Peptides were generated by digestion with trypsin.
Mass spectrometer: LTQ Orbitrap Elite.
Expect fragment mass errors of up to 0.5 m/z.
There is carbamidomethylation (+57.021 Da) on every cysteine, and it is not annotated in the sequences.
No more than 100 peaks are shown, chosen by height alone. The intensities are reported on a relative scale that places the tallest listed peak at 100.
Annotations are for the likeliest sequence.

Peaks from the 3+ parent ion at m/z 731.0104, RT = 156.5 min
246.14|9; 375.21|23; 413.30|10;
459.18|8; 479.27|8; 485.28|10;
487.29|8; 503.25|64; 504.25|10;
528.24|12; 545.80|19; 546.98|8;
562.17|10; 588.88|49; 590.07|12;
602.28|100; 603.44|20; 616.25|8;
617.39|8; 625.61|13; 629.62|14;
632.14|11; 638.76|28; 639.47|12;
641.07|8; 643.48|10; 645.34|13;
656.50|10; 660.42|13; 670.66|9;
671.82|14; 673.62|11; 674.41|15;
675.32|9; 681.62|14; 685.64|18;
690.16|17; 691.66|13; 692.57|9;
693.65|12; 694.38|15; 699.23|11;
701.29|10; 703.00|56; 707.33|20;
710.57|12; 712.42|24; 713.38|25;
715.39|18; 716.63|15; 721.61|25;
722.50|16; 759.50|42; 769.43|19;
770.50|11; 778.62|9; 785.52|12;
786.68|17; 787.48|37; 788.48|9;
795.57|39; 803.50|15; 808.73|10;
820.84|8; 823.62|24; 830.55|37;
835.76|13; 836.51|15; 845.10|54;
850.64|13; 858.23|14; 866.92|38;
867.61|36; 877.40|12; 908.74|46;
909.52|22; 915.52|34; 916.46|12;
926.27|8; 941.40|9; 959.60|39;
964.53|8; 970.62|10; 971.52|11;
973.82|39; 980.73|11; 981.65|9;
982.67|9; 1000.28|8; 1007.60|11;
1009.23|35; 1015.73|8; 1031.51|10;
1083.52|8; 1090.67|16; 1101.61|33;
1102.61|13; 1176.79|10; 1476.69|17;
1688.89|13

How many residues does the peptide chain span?
The peptide has 19 residues.

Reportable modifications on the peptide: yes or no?
No modifications to list.

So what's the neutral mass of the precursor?
The m/z less the proton mass (1.00728), all multiplied by 3, is 2190.009 Da.

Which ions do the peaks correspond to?
246.14 -> y2, 375.21 -> y3, 459.18 -> b4, 485.28 -> y4-H2O, 503.25 -> y4, 504.25 -> y4 M+1, 545.80 -> y9++, 602.28 -> y5, 603.44 -> y5 M+1, 638.76 -> y11++, 674.41 -> b6, 681.62 -> b12++, 703.00 -> y12++, 715.39 -> y6, 759.50 -> y13++, 769.43 -> b7-H2O, 770.50 -> b7-H2O M+1, 787.48 -> b7, 788.48 -> b7 M+1, 795.57 -> b14++, 823.62 -> y14++, 830.55 -> y7, 845.10 -> b15++, 866.92 -> y15++, 908.74 -> b16++, 915.52 -> b8, 916.46 -> b8 M+1, 959.60 -> y8, 964.53 -> b17-H2O++, 973.82 -> b17++, 1000.28 -> b18-H2O++, 1009.23 -> b18++, 1031.51 -> y18++, 1083.52 -> b10-H2O, 1090.67 -> y9, 1101.61 -> b10, 1102.61 -> b10 M+1, 1476.69 -> b13, 1688.89 -> b15

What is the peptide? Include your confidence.
ETDISQIQGEMEDIVQEAR
Confidence: 99%